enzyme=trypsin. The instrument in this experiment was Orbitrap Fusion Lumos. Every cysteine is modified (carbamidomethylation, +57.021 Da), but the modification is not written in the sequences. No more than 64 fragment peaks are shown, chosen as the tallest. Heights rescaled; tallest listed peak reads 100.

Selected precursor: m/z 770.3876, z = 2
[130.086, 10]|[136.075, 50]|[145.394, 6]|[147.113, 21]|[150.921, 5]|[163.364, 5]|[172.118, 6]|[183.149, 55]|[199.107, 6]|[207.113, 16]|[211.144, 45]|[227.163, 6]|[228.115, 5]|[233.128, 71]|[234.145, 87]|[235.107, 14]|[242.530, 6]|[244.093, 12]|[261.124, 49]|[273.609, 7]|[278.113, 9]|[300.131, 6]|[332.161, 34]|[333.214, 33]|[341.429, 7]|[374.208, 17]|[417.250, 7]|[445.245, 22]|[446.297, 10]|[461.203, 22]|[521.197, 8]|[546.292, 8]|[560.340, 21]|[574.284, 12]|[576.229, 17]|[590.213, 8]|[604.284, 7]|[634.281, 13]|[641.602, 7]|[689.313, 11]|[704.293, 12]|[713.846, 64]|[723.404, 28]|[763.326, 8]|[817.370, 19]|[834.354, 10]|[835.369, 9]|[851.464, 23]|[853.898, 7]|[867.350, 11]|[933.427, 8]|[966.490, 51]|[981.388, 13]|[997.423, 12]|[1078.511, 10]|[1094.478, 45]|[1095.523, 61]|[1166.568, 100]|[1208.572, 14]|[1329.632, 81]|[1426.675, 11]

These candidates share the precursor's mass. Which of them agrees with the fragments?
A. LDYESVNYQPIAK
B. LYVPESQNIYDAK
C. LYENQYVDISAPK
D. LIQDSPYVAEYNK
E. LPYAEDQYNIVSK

Option E: LPYAEDQYNIVSK. Matched ions (b and y): 3 for A, 3 for B, 3 for C, 3 for D and 20 for E.

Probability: 99%
Fragment ions: 130.086 -> y1-NH3, 136.075 -> Y immonium, 147.113 -> y1, 183.149 -> a2, 207.113 -> int. YA-CO, 211.144 -> b2, 233.128 -> int. PY-CO, 234.145 -> y2, 235.107 -> int. YA, 244.093 -> int. DQ, 261.124 -> int. PY, 278.113 -> int. YN, 332.161 -> int. PYA, 333.214 -> y3, 374.208 -> b3, 417.250 -> a4, 445.245 -> b4, 446.297 -> y4, 461.203 -> int. PYAE, 521.197 -> int. DQYN, 546.292 -> a5, 560.340 -> y5, 574.284 -> b5, 576.229 -> int. PYAED, 689.313 -> b6, 704.293 -> int. PYAEDQ, 713.846 -> y12^2+, 723.404 -> y6, 817.370 -> b7, 851.464 -> y7, 966.490 -> y8, 1078.511 -> y9-NH3, 1094.478 -> b9, 1095.523 -> y9, 1166.568 -> y10, 1329.632 -> y11, 1426.675 -> y12